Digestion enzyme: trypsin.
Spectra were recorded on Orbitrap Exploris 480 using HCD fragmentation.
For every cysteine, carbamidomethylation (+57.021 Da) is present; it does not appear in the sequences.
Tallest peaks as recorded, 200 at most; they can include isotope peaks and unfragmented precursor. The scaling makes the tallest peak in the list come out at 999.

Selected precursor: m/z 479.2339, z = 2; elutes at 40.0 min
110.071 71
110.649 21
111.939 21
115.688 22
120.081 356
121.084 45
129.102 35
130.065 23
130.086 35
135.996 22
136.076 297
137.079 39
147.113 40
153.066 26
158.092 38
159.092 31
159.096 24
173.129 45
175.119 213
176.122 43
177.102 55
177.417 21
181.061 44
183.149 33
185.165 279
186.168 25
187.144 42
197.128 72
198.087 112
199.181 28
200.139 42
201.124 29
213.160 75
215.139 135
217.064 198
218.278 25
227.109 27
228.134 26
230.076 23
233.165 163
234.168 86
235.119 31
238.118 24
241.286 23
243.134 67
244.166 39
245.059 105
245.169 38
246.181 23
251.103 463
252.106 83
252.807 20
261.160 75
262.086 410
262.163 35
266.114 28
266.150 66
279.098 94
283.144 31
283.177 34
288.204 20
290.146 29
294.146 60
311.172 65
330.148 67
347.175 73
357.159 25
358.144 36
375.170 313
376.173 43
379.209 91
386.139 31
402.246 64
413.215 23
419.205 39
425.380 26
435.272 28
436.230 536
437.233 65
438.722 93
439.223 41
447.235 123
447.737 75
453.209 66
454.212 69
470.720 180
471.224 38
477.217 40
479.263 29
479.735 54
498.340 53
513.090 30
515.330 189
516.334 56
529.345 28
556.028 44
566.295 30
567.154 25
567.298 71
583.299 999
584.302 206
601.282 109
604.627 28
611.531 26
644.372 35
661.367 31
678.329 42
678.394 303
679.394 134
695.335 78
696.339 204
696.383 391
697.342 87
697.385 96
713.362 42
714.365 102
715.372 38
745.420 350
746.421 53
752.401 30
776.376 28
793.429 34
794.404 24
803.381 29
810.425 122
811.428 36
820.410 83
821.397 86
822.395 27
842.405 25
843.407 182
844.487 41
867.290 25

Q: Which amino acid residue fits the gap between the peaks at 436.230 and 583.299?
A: A gap of 147.069 fits phenylalanine (F), residue mass 147.068.

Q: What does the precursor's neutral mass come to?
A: Mass (neutral) 956.453 Da, computed as (m/z − 1.00728) × 2.

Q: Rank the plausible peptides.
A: M(+15.99)NIFGGFR
Estimated confidence: almost certain, 99%
Alternatives: nothing close

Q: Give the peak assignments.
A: {"120.08": "immonium F", "121.08": "immonium F 13C", "158.09": "y1-NH3", "175.12": "y1", "176.12": "y1 13C", "198.09": "b2-CH4SO", "245.06": "b2-NH3", "262.09": "b2", "311.17": "b3-CH4SO", "347.18": "a3", "357.16": "b3-H2O", "358.14": "b3-NH3", "375.17": "b3", "376.17": "b3 13C", "379.21": "y3", "419.21": "y4-NH3", "436.23": "y4", "437.23": "y4 13C", "447.24": "p-CH4SO++", "447.74": "p-CH4SO++ 13C", "470.72": "p-NH3++", "471.22": "p-NH3++ 13C", "583.30": "y5", "584.30": "y5 13C", "696.38": "y6", "697.39": "y6 13C", "810.43": "y7", "811.43": "y7 13C"}

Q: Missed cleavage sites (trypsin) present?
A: None present.